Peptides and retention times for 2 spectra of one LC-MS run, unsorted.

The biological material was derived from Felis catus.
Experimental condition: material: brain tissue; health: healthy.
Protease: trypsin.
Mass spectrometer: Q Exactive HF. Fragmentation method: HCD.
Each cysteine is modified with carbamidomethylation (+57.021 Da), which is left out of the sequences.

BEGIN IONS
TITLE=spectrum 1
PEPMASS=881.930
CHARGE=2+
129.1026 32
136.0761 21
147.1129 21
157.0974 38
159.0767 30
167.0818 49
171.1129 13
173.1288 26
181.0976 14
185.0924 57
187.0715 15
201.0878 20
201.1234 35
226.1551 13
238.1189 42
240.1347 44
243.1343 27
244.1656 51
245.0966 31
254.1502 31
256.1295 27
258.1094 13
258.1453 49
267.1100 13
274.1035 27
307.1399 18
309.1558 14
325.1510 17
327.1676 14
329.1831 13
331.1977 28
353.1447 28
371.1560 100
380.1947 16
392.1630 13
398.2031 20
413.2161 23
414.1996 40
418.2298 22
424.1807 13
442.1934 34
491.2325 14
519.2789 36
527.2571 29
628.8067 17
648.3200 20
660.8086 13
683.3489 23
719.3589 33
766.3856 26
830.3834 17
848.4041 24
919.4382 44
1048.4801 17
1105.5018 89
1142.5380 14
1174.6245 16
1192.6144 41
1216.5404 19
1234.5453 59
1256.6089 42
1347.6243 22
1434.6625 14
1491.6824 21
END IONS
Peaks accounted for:
| m/z | ion |
|---|---|
| 129.1026 | y1-H2O+ |
| 147.1129 | y1+ |
| 159.0767 | b2+ |
| 226.1551 | y2-H2O+ |
| 240.1347 | int SLG-H2O |
| 244.1656 | y2+ |
| 254.1502 | b3-H2O+ |
| 258.1094 | int GEA |
| 258.1453 | int SLG |
| 329.1831 | b4+ |
| 331.1977 | y3+ |
| 398.2031 | b5-H2O+ |
| 418.2298 | y4+ |
| 519.2789 | y5+ |
| 648.3200 | y6+ |
| 719.3589 | y7+ |
| 830.3834 | y8-H2O+ |
| 848.4041 | y8+ |
| 919.4382 | y9+ |
| 1048.4801 | y10+ |
| 1105.5018 | y11+ |
| 1216.5404 | y12-H2O+ |
| 1234.5453 | y12+ |
| 1347.6243 | y13+ |
| 1434.6625 | y14+ |
| 1491.6824 | y15+ |
Sequences that fit:
  ASLGSLEGEAEAETSSPK (confidence 0.99)
RT (min): 35.1

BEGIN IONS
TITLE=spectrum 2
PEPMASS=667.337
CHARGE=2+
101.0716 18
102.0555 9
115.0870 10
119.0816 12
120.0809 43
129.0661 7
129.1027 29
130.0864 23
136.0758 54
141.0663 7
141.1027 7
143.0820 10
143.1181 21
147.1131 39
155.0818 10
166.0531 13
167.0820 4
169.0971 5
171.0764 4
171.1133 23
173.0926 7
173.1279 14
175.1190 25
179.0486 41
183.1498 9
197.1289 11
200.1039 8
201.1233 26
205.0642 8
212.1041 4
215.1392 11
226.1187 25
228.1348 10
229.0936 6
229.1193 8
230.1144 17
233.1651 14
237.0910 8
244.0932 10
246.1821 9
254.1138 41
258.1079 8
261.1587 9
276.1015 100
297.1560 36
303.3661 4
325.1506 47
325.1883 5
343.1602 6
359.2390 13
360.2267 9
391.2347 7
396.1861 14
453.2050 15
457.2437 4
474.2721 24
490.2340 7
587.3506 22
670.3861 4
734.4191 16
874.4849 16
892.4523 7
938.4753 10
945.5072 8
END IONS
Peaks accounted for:
| m/z | ion |
|---|---|
| 101.0716 | imm(Q) |
| 120.0809 | imm(F) |
| 129.1027 | y1-H2O+ |
| 130.0864 | y1-NH3+ |
| 147.1131 | y1+ |
| 155.0818 | a2+ |
| 166.0531 | b2-NH3+ |
| 200.1039 | int AAG |
| 226.1187 | a3+ |
| 237.0910 | b3-NH3+ |
| 246.1821 | y2+ |
| 254.1138 | b3+ |
| 276.1015 | int AGM[Oxidation] |
| 297.1560 | a4+ |
| 325.1506 | b4+ |
| 360.2267 | y3+ |
| 396.1861 | b5+ |
| 453.2050 | b6+ |
| 457.2437 | y4-NH3+ |
| 474.2721 | y4+ |
| 587.3506 | y5+ |
| 734.4191 | y6+ |
| 938.4753 | y8+ |
Sequences that fit:
  [Gln->pyro-Glu]-QAAAAGM[Oxidation]FLNNVK (confidence 0.99)
RT (min): 44.0